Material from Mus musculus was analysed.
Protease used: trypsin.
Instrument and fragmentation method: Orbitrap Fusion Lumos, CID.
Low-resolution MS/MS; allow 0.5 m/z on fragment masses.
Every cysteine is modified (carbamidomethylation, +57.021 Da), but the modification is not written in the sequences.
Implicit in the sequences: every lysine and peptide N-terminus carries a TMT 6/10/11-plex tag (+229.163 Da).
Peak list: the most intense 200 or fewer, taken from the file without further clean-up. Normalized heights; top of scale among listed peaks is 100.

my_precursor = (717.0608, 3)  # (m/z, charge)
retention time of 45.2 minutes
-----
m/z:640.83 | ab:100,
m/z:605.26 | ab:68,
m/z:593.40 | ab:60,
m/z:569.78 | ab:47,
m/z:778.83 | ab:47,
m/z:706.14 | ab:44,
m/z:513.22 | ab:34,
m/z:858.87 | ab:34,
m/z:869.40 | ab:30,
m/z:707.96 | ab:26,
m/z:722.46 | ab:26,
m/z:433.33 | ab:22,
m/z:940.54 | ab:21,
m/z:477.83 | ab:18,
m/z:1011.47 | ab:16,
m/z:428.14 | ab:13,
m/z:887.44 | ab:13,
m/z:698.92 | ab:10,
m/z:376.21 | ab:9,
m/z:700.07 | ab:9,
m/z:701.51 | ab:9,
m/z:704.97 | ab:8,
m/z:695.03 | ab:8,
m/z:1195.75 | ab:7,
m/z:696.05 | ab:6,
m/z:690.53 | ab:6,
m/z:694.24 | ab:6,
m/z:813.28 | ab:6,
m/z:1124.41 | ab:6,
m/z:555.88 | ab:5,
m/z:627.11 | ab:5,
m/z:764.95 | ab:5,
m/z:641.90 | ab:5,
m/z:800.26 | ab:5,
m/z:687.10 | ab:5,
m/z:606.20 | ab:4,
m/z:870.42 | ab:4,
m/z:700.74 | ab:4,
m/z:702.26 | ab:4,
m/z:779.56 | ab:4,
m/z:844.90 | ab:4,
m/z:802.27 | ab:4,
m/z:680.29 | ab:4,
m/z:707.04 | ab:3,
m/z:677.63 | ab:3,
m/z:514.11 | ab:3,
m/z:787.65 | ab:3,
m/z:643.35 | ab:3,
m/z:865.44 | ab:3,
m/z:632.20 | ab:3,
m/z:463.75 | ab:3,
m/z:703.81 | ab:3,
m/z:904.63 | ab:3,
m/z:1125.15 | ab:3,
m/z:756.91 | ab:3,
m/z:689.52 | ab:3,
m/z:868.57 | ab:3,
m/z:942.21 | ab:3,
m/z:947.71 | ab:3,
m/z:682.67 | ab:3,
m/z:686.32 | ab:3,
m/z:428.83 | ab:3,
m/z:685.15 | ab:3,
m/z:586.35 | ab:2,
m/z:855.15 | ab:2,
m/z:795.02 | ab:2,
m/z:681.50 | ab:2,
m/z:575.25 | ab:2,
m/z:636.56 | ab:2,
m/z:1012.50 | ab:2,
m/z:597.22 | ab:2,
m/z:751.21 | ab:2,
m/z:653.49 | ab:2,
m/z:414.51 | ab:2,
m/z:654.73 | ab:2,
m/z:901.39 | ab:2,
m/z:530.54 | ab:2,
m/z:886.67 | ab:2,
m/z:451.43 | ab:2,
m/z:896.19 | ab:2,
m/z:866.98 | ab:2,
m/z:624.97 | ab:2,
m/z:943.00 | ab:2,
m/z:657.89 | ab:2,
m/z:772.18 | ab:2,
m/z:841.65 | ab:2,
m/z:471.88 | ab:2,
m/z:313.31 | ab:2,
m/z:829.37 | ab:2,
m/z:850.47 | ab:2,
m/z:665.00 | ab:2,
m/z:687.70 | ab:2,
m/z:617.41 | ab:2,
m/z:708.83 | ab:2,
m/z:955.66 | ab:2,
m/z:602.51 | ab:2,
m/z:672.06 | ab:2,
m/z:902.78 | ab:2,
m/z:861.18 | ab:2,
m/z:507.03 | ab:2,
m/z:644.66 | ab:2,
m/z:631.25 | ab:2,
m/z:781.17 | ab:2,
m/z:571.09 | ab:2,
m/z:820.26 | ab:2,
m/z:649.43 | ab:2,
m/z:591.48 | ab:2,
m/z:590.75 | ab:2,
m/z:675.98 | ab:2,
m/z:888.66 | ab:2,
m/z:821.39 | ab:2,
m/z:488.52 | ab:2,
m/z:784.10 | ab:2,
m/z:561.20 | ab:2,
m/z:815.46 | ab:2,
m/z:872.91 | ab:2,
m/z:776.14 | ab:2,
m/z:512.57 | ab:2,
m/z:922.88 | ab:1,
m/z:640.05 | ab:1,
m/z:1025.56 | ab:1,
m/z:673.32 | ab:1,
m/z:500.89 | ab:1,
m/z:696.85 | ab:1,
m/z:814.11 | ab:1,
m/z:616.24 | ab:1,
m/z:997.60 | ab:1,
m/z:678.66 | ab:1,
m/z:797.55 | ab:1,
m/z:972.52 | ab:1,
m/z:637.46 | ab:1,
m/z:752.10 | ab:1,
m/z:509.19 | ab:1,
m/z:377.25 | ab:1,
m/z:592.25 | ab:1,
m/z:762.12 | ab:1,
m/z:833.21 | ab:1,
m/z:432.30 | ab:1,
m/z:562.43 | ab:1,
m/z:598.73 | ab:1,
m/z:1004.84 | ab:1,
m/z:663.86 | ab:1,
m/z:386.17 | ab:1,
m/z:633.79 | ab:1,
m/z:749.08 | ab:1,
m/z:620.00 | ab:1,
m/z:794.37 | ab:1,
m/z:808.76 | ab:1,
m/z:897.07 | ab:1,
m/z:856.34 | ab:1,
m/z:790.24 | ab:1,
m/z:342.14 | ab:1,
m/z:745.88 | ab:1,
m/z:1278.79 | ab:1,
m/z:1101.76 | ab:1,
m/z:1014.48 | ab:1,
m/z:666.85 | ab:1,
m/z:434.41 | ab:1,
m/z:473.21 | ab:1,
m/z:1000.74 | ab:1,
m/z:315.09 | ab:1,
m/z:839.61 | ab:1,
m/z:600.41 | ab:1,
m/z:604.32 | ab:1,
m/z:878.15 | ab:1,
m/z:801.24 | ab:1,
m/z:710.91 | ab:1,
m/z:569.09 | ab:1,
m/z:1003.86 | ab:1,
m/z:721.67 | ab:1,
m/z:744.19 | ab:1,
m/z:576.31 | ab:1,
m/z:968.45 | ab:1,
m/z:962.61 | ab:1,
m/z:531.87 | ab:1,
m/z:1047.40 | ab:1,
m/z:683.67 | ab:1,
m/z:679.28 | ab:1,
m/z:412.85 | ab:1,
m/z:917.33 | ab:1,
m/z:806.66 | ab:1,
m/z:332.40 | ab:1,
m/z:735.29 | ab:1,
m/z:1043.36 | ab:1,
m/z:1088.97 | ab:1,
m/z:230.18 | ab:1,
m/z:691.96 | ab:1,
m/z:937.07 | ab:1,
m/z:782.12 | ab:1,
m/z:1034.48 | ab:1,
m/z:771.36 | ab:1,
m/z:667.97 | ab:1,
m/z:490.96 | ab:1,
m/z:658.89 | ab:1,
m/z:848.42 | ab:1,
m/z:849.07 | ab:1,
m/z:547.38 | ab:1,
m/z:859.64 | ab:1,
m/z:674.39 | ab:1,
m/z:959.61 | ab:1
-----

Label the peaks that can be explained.
376.21 = y1, 377.25 = y1 13C, 428.14 = b6++, 433.33 = y2, 434.41 = y2 13C, 477.83 = b7++, 513.22 = b8++, 569.78 = b9++, 593.40 = y3, 605.26 = b10++, 640.83 = b11++, 706.14 = y4, 707.04 = y4 13C, 722.46 = b12++, 778.83 = b13++, 858.87 = b14++, 869.40 = y5, 870.42 = y5 13C, 887.44 = b15++, 940.54 = y6, 1011.47 = y7, 1012.50 = y7 13C, 1195.75 = y9

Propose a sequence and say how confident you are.
GVTACHVALAAYLCGK (99%)

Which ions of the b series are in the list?
b6, b7, b8, b9, b10, b11, b12, b13, b14 and b15.

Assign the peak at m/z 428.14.
m/z 428.14 represents b6++, namely the first 6 residues (GVTACH), charge 2+.

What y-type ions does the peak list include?
y1, y2, y3, y4, y5, y6, y7 and y9.

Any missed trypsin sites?
Missed cleavages: none.